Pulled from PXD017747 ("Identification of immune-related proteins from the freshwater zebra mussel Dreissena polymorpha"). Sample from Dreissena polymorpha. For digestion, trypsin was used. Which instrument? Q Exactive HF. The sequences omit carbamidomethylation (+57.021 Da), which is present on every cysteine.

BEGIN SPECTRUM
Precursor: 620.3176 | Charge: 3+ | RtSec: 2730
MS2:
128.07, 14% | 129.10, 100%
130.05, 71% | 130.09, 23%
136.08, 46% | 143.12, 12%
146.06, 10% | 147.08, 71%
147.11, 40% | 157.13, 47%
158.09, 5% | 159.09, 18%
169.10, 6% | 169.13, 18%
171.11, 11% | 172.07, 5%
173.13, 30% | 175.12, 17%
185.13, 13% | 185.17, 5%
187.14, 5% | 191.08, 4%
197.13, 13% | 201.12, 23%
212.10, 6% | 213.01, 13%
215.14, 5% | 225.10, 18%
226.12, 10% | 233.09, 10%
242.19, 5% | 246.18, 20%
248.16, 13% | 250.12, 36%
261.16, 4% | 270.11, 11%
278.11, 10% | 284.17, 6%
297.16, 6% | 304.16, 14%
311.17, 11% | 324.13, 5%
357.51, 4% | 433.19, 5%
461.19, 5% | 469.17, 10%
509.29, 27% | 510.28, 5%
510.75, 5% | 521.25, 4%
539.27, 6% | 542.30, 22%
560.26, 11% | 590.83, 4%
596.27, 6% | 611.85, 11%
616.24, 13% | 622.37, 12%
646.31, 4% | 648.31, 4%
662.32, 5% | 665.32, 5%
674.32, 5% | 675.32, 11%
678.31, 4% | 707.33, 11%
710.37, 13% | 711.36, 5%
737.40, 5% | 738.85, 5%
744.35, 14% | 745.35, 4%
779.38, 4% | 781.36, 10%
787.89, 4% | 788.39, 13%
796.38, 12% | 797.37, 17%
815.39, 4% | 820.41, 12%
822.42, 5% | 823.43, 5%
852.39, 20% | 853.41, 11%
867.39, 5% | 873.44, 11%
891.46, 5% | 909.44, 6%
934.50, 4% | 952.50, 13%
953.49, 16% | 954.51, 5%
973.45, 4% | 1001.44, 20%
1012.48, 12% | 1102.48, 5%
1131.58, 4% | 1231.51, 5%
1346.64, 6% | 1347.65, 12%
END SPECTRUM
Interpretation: IGLVETDSTDRPVDDVK (0.90)
Precursor mass error: -0.5 ppm
Backbone bonds with an ion: 8 of 16
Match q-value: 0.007
Precursor neutral mass: 1857.931 Da
Peak identities: 129.10: y1-H2O+, 147.11: y1+, 130.09: y1-NH3+, 246.18: y2+, 710.37: b7-H2O+, 788.39: y14++, 143.12: a2+, 1347.65: y12+, 171.11: b2+, 873.44: y16++, 665.32: y12-H2O++, 738.85: y13++, 674.32: y12++, 1131.58: y10+, 779.38: y14-H2O++